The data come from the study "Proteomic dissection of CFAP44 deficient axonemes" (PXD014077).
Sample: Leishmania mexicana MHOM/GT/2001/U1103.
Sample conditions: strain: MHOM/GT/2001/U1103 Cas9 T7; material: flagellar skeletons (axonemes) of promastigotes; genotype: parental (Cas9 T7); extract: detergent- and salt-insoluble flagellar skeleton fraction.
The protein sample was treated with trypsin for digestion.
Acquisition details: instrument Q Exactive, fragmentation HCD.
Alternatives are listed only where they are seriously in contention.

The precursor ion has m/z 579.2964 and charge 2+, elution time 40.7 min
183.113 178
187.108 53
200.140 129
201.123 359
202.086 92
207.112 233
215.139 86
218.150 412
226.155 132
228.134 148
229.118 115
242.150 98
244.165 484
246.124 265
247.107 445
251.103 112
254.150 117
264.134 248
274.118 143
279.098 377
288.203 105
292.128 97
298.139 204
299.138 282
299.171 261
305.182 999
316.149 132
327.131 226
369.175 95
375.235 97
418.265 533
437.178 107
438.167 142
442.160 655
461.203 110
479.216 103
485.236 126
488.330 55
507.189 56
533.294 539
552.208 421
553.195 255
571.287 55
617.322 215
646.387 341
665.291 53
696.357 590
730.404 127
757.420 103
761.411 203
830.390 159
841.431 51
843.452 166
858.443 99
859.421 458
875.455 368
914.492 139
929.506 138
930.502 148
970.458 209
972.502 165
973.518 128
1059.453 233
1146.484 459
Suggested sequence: GLQYYDISAK, probability 99%
PTMs: none
Mass error: +1.6 ppm
Explained intensity: 40%
Backbone bonds with an ion: 6 of 9
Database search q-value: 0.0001
Organism: Leishmania mexicana
Neutral mass: 1156.578 Da
Order taken from the database: G1-Q3, A9-K10
Explained peaks:
y2: 218.150
y3: 305.182
y4: 418.265
y5: 533.294
y6: 696.357
y7: 859.421
b3: 299.171
y2-H2O: 200.140
y2-NH3: 201.123
y8-NH3: 970.458
y8-H2O++: 485.236
internal-DIS-H2O: 298.139
internal-DIS: 316.149
internal-YYD: 442.160
internal-YDIS: 479.216